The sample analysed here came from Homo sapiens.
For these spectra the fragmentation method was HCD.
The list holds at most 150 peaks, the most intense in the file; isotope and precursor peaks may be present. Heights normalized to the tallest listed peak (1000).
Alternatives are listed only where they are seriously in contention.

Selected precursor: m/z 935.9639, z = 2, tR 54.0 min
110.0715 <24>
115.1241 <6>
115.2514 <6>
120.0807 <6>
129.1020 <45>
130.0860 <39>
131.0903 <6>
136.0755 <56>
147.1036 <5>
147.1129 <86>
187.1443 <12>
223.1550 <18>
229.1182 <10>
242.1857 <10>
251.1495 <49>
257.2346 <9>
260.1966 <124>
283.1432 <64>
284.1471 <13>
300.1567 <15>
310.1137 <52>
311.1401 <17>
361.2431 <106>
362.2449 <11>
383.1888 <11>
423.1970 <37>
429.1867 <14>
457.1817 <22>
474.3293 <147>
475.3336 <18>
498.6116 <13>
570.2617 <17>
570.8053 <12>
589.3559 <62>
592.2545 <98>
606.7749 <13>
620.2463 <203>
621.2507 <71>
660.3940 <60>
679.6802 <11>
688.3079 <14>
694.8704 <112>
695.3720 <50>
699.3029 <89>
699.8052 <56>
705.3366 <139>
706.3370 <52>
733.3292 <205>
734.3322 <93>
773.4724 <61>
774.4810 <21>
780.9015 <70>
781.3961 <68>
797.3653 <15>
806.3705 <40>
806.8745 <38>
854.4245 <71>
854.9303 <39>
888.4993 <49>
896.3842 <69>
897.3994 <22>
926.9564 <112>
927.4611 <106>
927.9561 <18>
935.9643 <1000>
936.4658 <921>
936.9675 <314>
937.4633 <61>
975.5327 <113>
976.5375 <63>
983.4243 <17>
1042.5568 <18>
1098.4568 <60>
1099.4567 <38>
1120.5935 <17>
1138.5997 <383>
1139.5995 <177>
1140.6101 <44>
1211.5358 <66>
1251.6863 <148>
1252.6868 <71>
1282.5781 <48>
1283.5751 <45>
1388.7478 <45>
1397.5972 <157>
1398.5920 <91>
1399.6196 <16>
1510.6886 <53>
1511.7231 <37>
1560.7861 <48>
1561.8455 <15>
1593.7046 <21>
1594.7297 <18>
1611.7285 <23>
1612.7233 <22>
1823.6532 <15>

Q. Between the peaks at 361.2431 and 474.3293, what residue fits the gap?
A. The distance between the peaks is 113.0862, which fits the residue mass of leucine or isoleucine (L/I), 113.0841.

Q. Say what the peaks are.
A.
  935.9643 p²⁺
  936.4658 p²⁺+i
  1138.5997 y10
  936.9675 p²⁺+2i
  733.3292 b6
  620.2463 b5
  1139.5995 y10+i
  1397.5972 b12
  1251.6863 y11
  474.3293 y4
  705.3366 a6
  260.1966 y2
  975.5327 y9
  926.9564 p-H2O²⁺
  694.8704 y12²⁺
  361.2431 y3
  927.4611 p-H2O²⁺+i
  592.2545 a5
  734.3322 b6+i
  1398.5920 b12+i
  699.3029 b12²⁺
  147.1129 y1
  854.4245 y15²⁺
  1252.6868 y11+i
  621.2507 b5+i
  780.9015 y14²⁺
  896.3842 b7
  781.3961 y14²⁺+i
  1211.5358 b10
  283.1432 a2
  976.5375 y9+i
  589.3559 y5
  773.4724 y7
  937.4633 p²⁺+3i
  660.3940 y6
  1098.4568 b9
  699.8052 b12²⁺+i
  136.0755 imm. Y
  1510.6886 b13
  706.3370 a6+i
  310.1137 internal GDH
  695.3720 y12²⁺+i
  888.4993 y8
  251.1495 internal HI
  1282.5781 b11
  1560.7861 y14
  129.1020 y1-H2O
  1388.7478 y12
  1283.5751 b11+i
  1140.6101 y10+2i
  806.3705 b14²⁺
  854.9303 y15²⁺+i
  130.0860 y1-NH3
  806.8745 b14²⁺+i
  1099.4567 b9+i
  423.1970 internal GDHI
  110.0715 imm. H
  1611.7285 b14
  1612.7233 b14+i
  457.1817 internal FGDH
  1593.7046 b14-H2O
  774.4810 y7+i
  475.3336 y4+i
  223.1550 internal HI-CO
  927.9561 p-H2O²⁺+2i
  311.1401 b2
  983.4243 b8
  1120.5935 y10-H2O
  300.1567 internal DLA
  797.3653 b14-H2O²⁺
  284.1471 a2+i
  362.2449 y3+i
  229.1182 internal DL
  242.1857 y2-H2O
  120.0807 imm. F
  131.0903 y1-NH3+i

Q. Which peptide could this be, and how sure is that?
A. YFGDHIYSDLADLTLK - secure